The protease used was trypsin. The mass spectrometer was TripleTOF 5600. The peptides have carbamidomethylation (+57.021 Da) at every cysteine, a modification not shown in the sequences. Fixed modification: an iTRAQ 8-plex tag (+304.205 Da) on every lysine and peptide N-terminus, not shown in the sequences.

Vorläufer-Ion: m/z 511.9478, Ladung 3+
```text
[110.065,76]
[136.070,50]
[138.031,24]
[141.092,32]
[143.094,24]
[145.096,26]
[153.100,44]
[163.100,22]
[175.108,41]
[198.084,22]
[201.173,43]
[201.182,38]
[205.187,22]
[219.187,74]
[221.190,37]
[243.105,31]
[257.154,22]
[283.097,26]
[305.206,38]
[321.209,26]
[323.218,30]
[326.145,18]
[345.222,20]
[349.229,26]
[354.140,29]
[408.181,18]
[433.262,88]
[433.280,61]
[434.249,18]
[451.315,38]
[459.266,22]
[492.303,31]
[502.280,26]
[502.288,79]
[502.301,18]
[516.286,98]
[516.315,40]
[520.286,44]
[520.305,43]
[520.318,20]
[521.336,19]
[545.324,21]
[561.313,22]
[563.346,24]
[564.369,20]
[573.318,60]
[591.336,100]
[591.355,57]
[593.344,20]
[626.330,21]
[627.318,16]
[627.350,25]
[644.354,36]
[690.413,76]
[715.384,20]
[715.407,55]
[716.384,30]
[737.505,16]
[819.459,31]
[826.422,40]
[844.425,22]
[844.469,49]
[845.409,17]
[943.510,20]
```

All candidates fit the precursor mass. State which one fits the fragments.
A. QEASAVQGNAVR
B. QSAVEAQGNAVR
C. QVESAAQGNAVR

Choice B, QSAVEAQGNAVR. Matching the b and y ions to the spectrum gives 5 for A, 12 for B and 7 for C.

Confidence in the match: 99%
Assigned peaks: 345.222 y3, 433.280 b1, 459.266 y4, 492.303 a2, 502.288 b2-H2O, 516.286 y5, 520.305 b2, 563.346 a3, 591.336 b3, 627.318 y6-NH3, 644.354 y6, 690.413 b4, 715.384 y7, 819.459 b5, 826.422 y8-H2O, 844.425 y8, 943.510 y9